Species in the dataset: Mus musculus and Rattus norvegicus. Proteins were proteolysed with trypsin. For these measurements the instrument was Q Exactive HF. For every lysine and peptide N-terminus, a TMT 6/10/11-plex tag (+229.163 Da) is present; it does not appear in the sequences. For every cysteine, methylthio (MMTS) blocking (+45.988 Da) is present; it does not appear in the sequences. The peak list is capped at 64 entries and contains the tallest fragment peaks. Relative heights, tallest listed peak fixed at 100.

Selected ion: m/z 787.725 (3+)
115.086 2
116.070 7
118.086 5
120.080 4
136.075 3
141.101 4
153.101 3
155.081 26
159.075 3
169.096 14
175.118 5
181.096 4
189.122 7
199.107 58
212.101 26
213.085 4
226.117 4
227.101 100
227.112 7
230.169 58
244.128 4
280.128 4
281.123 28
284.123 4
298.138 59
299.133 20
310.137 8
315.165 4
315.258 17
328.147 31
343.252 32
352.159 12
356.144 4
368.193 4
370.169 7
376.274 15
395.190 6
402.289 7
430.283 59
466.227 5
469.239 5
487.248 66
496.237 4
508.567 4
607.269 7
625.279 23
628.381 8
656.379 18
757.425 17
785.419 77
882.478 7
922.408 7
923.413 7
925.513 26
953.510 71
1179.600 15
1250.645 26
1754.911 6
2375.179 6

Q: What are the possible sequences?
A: LSPEEPAPEAPETPEAPGGSAV
Estimated confidence: firm

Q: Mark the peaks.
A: 118.086 is y(1); 189.122 is y(2); 487.248 is y(6); 343.252 is b(1); 430.283 is b(2); 656.379 is b(4); 785.419 is b(5); 882.478 is b(6); 953.510 is b(7); 1179.600 is b(9); 1250.645 is b(10); 315.165 is y(4)-H2O; 469.239 is y(6)-H2O; 315.258 is a(1); 402.289 is a(2); 628.381 is a(4); 757.425 is a(5); 925.513 is a(7); 212.101 is int. PGG; 226.117 is int. APG; 280.128 is int. EPA-H2O; 298.138 is int. EPA; 299.133 is int. PGGS; 310.137 is int. PET-H2O; 328.147 is int. PET; 356.144 is int. PEE; 370.169 is int. PGGSA; 395.190 is int. EPAP; 466.227 is int. PAPEA; 625.279 is int. PEAPET; 230.169 is cleaved tag

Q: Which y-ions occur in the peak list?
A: y1, y2 and y6.

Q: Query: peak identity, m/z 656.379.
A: The signal at m/z 656.379 is annotated b(4): the first 4 residues (LSPE), charge 1+.

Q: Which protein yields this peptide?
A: TSC22 domain family protein 3 (Tsc22d3, Q9EQZ1, Rattus norvegicus), residues 113 to 134.

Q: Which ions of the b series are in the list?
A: b1, b2, b4, b5, b6, b7, b9 and b10.